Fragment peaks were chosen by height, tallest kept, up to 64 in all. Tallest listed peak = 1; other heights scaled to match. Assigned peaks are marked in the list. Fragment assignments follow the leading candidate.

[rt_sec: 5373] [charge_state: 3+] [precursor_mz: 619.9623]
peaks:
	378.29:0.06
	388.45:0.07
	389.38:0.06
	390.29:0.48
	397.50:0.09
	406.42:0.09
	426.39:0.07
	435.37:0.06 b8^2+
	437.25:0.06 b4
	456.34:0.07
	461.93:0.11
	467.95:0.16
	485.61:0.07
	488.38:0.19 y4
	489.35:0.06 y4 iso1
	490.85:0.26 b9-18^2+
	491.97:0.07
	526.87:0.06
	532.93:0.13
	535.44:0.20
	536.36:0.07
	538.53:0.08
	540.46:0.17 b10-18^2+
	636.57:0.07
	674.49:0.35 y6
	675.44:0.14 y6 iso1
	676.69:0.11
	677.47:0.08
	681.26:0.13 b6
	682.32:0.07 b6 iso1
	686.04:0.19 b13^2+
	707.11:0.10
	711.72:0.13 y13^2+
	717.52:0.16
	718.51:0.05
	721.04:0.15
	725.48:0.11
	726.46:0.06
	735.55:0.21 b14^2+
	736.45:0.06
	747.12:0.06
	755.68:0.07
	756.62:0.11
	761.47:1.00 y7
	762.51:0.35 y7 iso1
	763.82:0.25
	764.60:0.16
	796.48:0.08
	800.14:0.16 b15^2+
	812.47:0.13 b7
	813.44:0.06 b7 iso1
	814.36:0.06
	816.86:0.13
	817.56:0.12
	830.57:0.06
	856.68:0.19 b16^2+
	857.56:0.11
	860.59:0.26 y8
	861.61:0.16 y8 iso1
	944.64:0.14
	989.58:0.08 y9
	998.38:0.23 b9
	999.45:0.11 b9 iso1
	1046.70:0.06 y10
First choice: SPHDPM[+15.9949]MGEVSSVVEIK
Conf.: 75%
Next best: SPHDPMM[+15.9949]GEVSSVVEIK, 25%
The peaks do not settle the modification site.
Organism: Bdellovibrio bacteriovorus; Measured neutral mass: 1856.865 Da

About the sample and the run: Sample conditions: organism: Bdellovibrio bacteriovorus; material: cells; extract: sucrose gradient top fraction (soluble cytosolic proteins); method: LTQ Orbitrap Velos, CID, 120 min stepped gradient. The enzyme used for digestion was trypsin. The spectra were recorded with CID fragmentation. Fragment masses are of low resolution, good to about 0.5 m/z.